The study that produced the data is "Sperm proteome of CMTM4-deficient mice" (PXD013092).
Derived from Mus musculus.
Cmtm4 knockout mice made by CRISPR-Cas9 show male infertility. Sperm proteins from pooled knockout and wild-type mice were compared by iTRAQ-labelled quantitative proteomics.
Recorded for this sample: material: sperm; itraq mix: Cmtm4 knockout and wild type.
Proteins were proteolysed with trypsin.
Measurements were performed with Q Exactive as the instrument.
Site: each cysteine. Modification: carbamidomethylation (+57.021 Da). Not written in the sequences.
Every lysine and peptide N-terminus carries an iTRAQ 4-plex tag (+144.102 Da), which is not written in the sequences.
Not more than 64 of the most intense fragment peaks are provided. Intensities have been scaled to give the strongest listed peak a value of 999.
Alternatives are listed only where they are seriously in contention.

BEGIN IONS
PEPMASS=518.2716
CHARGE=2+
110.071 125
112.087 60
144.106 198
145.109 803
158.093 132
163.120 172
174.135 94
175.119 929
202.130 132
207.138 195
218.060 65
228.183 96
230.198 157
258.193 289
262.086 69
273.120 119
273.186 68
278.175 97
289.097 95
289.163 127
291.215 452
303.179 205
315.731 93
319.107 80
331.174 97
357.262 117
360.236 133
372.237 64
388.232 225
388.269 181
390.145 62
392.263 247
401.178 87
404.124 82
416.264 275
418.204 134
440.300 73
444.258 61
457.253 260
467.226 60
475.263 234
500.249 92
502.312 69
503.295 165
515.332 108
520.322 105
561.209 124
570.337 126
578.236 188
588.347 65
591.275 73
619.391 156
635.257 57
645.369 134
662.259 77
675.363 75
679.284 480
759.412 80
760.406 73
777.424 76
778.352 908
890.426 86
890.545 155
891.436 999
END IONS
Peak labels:
y_1 +R 175.119
y_4 +GAD 418.204
y_5 +C 578.236
y_6 +T 679.284
y_7 +V 778.352
b_1 +I 258.193
b_2 +V 357.262
b_5 +TCG 675.363
y_1-NH3 158.093
y_2-NH3 273.120
y_4-NH3 401.178
y_5-NH3 561.209
y_6-NH3 662.259
b_3-H2O 440.300
a_1 230.198
CGA internal 289.097
TCG internal 319.107
TCGA internal 390.145
CGAD internal 404.124
R-NH3 immonium 112.087
intact tag 145.109
Match: IVTCGADR
Estimated confidence: 99%
Chemical formula: C39[13C]3H74N13[15N]O14S
Theoretical neutral mass: 1034.5301 Da
Bonds covered: 6 of 7
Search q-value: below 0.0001
Measured neutral mass: 1034.529 Da